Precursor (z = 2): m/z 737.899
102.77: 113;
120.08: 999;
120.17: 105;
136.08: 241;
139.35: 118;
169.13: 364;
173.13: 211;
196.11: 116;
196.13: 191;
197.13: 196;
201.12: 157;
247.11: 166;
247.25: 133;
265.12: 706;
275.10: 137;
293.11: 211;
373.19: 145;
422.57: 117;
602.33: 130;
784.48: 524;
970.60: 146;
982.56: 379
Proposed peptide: EYLSPVLADLAQR (fairly high, 90%)
Modifications: none; Formula: C66H107N17O21; Calculated mass: 1473.7827 Da; Matched intensity: 32%; Backbone bonds with an ion: 3 of 12; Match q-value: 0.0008; Protein: Ribosome-releasing factor 2, mitochondrial (Gfm2, Q8R2Q4); Order not shown by the fragments: E1-Y2, L3-S4, P5-A8, D9-R13
Annotation:
  602.33 y5
  982.56 y9
  293.11 b2 +EY
  275.10 b2-18
  265.12 a2
  136.08 imm(Y)

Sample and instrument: The specimen is from Mus musculus. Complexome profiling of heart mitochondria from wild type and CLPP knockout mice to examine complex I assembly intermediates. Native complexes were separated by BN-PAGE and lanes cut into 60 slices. The proteins underwent trypsin digestion. Acquisition was done on Q Exactive. Fragment peaks have been charge-reduced to 1+ wherever their charge could be determined.